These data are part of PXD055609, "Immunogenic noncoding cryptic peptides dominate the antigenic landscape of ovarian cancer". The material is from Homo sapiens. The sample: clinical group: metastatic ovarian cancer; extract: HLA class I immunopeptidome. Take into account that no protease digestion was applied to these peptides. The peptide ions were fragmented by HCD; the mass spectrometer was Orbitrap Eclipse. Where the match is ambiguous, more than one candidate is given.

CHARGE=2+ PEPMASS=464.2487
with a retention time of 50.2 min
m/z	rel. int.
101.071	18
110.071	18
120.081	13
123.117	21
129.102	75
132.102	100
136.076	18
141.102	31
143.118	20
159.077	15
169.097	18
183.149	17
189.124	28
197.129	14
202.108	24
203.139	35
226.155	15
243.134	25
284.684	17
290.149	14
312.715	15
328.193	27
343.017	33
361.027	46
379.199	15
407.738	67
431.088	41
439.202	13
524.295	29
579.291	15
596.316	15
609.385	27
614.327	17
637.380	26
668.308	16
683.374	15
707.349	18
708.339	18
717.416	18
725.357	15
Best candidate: QPLGSNQAL
Posterior probability: 90%
Other candidates: none close
PTMs: none; Elemental formula: C39H66N12O14; Theoretical neutral mass: 926.4821 Da; Protein match: BBSome complex member BBS4 (BBS4, Q96RK4); Residues: 460-468; Organism: Homo sapiens
Labelled peaks:
* 132.102 = y(1)
* 203.139 = y(2)
* 101.071 = a(1)
* 708.339 = b(7)-NH3
* 707.349 = b(7)-H2O
* 725.357 = b(7)
* 579.291 = b(6)-H2O
* 379.199 = b(4)-NH3